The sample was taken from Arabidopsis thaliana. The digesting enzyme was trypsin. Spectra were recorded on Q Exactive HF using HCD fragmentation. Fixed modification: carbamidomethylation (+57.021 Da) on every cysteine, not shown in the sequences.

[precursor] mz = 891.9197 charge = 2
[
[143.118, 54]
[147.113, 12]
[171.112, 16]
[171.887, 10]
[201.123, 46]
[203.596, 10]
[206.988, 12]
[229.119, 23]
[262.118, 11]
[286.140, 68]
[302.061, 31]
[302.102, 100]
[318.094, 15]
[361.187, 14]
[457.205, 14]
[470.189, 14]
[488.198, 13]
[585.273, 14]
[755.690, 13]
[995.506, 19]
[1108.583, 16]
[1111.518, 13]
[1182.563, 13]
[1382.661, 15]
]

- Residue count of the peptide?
  Length: 15 residues.

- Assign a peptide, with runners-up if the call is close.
  * GISDDLAEFLHQYM[Oxidation]K	very strong, 98%

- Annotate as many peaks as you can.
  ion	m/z
a2	143.118
y1	147.113
b2	171.112
internal SDD	318.094
y3	457.205
b5-H2O	470.189
b5	488.198
y4	585.273
y8	1111.518
y9	1182.563